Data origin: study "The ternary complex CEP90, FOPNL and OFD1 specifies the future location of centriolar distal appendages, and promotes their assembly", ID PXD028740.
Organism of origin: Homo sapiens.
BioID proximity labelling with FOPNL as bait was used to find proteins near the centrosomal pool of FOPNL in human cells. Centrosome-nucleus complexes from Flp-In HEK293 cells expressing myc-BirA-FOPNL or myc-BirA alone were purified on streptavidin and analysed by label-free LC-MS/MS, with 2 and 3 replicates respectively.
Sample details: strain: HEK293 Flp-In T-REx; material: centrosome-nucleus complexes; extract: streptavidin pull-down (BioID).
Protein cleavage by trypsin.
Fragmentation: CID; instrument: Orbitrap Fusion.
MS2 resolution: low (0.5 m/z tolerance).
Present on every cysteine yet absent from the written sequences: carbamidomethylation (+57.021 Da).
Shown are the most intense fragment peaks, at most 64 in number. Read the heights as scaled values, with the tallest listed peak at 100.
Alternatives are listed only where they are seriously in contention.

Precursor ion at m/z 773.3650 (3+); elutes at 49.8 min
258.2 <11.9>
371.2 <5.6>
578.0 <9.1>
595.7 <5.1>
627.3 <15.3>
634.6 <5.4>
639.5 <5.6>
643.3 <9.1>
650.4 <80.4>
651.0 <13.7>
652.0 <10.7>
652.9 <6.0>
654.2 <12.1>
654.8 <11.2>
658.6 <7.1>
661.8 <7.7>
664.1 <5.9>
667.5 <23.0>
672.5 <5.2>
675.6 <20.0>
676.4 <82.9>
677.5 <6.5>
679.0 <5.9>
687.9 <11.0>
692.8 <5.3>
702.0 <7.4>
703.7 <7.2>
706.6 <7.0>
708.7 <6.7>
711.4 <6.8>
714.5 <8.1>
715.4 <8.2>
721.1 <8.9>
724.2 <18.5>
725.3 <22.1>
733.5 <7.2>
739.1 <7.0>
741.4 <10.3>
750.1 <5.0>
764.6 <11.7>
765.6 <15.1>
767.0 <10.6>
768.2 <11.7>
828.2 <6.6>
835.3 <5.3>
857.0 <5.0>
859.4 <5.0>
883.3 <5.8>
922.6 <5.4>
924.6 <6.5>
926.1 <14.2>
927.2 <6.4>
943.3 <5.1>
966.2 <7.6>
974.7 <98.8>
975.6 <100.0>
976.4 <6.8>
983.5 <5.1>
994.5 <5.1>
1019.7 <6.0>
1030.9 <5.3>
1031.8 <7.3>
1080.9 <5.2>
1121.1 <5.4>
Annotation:
y8: 835.3
y10 +PS: 1019.7
y18^2+: 926.1
y19^2+ +P: 974.7
y20^2+ +L: 1030.9
y20^3+: 687.9
y21^3+ +V: 721.1
b3 +SAV: 258.2
b4 +L: 371.2
b13^2+: 650.4
b7-H2O: 676.4
b7-H2O 13C: 677.5
Possible peptides: {"SAVLPPEDMSQSGPSGSHPQGPR": 0.75, "none of these": 0.25}
Neutral mass: 2317.073 Da